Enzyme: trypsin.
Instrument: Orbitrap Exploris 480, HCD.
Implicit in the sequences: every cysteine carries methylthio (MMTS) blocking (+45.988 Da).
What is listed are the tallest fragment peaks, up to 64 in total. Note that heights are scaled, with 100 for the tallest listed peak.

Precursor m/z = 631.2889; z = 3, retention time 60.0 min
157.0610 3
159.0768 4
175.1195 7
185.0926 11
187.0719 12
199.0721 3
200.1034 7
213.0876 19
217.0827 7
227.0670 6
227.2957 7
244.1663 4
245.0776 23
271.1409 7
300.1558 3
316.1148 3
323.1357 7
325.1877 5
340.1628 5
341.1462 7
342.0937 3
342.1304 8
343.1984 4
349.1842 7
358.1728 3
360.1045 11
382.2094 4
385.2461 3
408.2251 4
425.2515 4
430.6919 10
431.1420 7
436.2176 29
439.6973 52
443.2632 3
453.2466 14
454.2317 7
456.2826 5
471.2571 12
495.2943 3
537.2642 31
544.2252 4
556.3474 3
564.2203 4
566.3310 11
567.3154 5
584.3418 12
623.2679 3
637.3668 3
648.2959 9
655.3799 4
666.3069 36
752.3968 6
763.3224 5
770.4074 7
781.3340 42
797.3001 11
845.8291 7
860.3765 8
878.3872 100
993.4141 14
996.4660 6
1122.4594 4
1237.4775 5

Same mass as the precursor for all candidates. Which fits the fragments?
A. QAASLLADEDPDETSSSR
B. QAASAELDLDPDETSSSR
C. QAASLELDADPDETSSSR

Select A (QAASLLADEDPDETSSSR). Looking at matched b and y ions, we get 18 for A, 12 for B and 13 for C.

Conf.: secure, 99%
Peak identities: y8 (878.3872), y8^2 (439.6973), y7 (781.3340), y6 (666.3069), y5 (537.2642), y4 (436.2176), int. DE (245.0776), int. DP (213.0876), b5-H2O (453.2466), y9 (993.4141), b5 (471.2571), b6 (584.3418), int. AD (187.0719), int. DP-CO (185.0926), int. DED (360.1045), b6-H2O (566.3310), y8-H2O^2 (430.6919), y6-H2O (648.2959), int. EDP (342.1304), y8-H2O (860.3765), b3 (271.1409), b4-NH3 (341.1462), y1 (175.1195), int. DE-CO (217.0827), y3 (349.1842), int. ADED (431.1420), b2 (200.1034), b5-NH3 (454.2317), b8 (770.4074), int. DE-H2O (227.0670), b8-H2O (752.3968), b10-H2O (996.4660), b6-NH3 (567.3154), b4-H2O (340.1628), y7-H2O (763.3224), y11 (1237.4775), int. AS (159.0768), int. AASL (343.1984), b7 (655.3799), y10 (1122.4594), int. DED-H2O (342.0937), a5 (443.2632), int. LAD (300.1558), int. ASLL (385.2461), a6 (556.3474), b4 (358.1728), int. ADE (316.1148), b7-H2O (637.3668)